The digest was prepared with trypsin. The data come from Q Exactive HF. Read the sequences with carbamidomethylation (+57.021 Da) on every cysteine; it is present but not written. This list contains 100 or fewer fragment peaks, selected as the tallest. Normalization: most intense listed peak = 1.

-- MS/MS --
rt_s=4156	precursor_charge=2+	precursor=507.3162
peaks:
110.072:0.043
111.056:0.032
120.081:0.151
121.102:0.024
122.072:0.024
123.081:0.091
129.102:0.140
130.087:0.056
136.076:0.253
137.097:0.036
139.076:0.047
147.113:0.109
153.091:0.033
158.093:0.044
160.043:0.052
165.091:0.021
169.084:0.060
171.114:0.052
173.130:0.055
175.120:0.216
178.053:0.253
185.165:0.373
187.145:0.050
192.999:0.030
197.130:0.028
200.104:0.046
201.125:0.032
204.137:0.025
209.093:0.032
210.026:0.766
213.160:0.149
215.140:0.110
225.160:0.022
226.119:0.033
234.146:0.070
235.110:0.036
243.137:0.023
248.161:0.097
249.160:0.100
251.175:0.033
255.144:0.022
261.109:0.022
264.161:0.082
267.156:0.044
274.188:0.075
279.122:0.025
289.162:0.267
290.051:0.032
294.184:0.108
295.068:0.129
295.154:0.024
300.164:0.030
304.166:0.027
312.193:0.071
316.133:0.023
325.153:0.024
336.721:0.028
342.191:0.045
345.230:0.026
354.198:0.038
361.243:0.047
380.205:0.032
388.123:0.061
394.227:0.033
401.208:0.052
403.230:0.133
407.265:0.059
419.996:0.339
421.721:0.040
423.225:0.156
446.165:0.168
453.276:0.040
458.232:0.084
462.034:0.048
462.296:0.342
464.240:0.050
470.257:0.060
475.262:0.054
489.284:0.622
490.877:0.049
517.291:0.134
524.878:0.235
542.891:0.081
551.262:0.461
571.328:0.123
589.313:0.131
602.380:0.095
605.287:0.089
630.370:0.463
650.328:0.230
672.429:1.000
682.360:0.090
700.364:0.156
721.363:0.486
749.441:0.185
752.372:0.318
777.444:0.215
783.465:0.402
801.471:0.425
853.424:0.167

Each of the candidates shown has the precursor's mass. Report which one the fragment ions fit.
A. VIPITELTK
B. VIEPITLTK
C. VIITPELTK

B
The matched b and y ions number 5 for A, 8 for B and 5 for C.

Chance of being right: 99%
Assignments: 147.11 -> y1, 248.16 -> y2, 361.24 -> y3, 462.30 -> y4, 672.43 -> y6, 336.72 -> y6++, 801.47 -> y7, 213.16 -> b2, 129.10 -> y1-H2O, 130.09 -> y1-NH3, 783.47 -> y7-H2O, 185.17 -> a2, 294.18 -> internal PIT-H2O, 312.19 -> internal PIT, 453.28 -> internal IEPI